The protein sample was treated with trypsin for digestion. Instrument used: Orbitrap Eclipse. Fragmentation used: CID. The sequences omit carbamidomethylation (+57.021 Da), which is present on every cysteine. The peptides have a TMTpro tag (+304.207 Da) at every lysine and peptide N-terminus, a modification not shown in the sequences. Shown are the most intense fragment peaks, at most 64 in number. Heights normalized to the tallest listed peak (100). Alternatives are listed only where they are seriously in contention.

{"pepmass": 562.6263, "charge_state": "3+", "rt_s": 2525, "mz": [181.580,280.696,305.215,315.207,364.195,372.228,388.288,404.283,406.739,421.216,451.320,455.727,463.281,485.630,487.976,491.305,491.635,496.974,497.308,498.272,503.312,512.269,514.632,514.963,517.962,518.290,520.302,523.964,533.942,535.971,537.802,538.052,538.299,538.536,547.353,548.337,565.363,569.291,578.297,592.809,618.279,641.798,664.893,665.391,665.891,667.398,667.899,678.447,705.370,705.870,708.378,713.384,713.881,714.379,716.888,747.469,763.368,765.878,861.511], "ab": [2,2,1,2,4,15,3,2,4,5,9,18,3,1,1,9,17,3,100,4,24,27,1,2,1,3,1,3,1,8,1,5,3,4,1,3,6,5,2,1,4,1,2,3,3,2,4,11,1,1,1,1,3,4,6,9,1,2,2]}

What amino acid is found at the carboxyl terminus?
Lysine [K].

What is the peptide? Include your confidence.
VRS(ph)NS(ph)INK, high, 99%

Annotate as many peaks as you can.
b2++ 280.70
tag ion 305.22
b3-H3PO4++ 315.21
b3++ 364.20
b4-H3PO4++ 372.23
b1 404.28
b4++ 421.22
y1 451.32
b5-H3PO4++ 455.73
b6-H3PO4++ 512.27
y2-H2O 547.35
y2-NH3 548.34
y2 565.36
b7-H3PO4++ 569.29
y7-H3PO4++ 592.81
b7++ 618.28
y7++ 641.80
y3 678.45
y4-H3PO4 747.47
y5-H3PO4 861.51

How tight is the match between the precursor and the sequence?
The error is +0.6 ppm relative to the theoretical m/z of 562.6259.

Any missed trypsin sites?
Missed after R2; count 1.